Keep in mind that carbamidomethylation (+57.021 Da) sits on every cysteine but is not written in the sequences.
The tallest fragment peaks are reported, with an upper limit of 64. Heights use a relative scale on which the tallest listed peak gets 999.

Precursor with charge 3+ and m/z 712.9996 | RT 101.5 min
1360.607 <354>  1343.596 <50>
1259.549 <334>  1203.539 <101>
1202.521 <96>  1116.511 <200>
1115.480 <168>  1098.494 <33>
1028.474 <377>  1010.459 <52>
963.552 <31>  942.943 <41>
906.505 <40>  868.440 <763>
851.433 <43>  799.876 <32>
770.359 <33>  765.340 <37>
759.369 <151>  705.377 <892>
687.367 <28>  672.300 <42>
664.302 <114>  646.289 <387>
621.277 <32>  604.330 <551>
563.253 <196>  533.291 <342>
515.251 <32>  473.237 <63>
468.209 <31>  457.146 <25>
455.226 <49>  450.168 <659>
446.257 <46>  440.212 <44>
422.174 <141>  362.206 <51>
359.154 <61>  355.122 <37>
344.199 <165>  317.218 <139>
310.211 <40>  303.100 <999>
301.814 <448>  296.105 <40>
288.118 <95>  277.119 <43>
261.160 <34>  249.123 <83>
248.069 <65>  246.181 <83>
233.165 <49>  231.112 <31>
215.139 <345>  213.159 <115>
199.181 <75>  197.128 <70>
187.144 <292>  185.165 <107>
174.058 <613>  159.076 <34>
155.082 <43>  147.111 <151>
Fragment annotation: 147.111 y1, 159.076 int(TG), 174.058 b1, 187.144 int(LT-CO), 197.128 int(LT-H2O), 215.139 int(LT), 233.165 int(FL-CO), 246.181 y2, 248.069 int(SC), 249.123 int(EF-CO), 261.160 int(FL), 277.119 int(EF), 288.118 int(ASE), 303.100 b2, 317.218 y3, 344.199 int(FLT-H2O), 359.154 int(ASEA), 362.206 int(FLT), 422.174 a3, 446.257 y4, 450.168 b3, 533.291 y5, 563.253 b4, 604.330 y6, 621.277 y12-H2O^2, 646.289 b5-H2O, 664.302 b5, 672.300 y13-NH3^2, 687.367 y7-H2O, 705.377 y7, 759.369 b6-H2O, 868.440 y8, 1010.459 y9-H2O, 1028.474 y9, 1202.521 y11, 1259.549 y12, 1360.607 y13
Proposed peptides:
  [Acetyl]-MEFLTLTGSSCYTASEAVK (confidence 0.99)
Mods: acetylation on the N-terminus; Chemical formula: C92H145N21O33S2; Mass error: +0.7 ppm; Share of listed intensity explained: 82%; Backbone bonds with an ion: 17 of 18; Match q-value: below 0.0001; Source protein: Phosphoribosylformylglycinamidine synthase (SMACR_03769, A0A8S8ZIR4); Location: 1-19; Species: Sordaria macrospora; Neutral mass: 2135.977 Da

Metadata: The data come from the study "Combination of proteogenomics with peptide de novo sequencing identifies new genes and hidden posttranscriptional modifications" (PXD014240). Taxonomy: Sordaria macrospora. Conditions of this sample: strain: R19027 (wild type); genotype: wild type; genome: PRJNA391581; material: mycelium; time: 7 days; medium: BMM liquid medium; method: trypsin digestion, pH 8. The peptides come from proteins digested with trypsin.